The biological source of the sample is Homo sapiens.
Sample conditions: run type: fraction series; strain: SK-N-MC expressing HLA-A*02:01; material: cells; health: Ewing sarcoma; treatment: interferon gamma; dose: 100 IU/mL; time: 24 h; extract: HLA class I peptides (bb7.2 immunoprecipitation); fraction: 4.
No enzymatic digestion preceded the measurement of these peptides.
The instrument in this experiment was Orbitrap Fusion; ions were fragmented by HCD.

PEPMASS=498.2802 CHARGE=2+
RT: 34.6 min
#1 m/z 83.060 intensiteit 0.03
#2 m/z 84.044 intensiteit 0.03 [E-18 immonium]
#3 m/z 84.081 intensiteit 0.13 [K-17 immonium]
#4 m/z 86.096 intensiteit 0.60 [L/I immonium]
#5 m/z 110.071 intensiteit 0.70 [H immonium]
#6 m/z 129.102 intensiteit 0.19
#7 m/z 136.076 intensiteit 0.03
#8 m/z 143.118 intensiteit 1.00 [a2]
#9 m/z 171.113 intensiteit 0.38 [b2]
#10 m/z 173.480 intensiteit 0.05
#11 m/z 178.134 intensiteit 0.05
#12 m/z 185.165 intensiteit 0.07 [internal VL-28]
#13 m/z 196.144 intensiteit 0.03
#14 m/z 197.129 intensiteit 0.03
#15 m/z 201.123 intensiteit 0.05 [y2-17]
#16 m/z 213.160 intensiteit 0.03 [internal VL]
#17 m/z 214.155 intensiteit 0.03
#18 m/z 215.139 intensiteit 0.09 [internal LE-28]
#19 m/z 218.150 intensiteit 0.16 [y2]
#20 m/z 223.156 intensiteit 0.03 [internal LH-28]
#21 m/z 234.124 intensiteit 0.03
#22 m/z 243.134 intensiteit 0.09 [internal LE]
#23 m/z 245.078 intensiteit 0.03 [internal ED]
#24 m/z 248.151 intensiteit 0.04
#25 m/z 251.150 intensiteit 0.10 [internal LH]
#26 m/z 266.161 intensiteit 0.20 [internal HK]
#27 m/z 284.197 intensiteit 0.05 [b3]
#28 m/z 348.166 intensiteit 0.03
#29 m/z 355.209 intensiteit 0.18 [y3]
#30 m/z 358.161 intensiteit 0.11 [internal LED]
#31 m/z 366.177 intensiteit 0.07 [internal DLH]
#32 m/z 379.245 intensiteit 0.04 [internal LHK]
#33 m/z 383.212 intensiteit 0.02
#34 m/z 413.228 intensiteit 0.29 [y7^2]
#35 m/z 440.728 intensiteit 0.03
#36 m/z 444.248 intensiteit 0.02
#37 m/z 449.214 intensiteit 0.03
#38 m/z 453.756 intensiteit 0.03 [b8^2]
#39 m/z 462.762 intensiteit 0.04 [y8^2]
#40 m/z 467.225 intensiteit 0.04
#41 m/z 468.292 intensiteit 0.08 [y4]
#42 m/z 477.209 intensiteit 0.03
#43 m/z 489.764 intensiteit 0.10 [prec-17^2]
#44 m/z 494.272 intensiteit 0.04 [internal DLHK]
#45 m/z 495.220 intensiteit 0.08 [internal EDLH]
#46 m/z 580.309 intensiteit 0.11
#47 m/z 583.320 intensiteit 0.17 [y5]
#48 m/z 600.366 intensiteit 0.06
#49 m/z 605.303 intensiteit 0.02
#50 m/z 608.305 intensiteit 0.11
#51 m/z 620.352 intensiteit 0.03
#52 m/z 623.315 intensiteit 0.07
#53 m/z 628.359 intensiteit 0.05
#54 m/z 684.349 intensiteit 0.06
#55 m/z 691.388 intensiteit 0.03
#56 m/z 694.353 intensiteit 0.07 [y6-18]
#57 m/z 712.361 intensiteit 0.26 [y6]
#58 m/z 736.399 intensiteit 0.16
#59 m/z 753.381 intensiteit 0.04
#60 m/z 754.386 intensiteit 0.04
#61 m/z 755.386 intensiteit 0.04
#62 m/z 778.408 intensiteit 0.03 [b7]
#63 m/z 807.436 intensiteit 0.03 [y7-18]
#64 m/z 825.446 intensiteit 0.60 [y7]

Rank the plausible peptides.
AVLEDLHKA
Confidence: near certain, 99%

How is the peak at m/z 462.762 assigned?
That peak, m/z 462.762, is y8^2: the last 8 residues (VLEDLHKA), charge 2+.